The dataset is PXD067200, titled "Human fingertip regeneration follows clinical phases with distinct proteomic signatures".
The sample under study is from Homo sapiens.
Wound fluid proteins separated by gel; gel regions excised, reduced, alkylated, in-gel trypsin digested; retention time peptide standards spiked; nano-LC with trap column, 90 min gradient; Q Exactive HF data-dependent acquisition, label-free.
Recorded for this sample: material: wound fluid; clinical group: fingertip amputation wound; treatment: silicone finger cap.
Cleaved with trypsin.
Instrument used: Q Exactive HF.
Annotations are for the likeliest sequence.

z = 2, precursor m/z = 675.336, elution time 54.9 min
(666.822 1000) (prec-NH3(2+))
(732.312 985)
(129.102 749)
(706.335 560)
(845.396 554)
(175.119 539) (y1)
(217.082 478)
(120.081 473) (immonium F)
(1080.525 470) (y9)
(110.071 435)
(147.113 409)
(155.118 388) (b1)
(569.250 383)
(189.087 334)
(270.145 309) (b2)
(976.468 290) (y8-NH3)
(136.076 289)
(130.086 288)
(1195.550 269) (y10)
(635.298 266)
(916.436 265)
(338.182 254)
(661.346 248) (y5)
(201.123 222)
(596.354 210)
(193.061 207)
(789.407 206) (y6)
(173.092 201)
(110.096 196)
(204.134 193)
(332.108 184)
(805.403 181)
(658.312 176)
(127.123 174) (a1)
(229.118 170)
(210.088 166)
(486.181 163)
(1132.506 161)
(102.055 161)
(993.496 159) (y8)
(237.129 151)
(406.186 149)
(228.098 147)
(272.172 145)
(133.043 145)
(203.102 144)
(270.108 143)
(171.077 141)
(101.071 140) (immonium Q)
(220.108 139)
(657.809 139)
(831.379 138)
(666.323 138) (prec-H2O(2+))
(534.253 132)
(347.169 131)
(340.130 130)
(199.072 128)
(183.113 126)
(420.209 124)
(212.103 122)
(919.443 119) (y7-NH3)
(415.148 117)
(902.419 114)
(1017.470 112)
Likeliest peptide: [Delta:H(2)C(2)]-KDSGFQMNQLR
Confidence in the match: 75%
Neutral mass: 1348.657 Da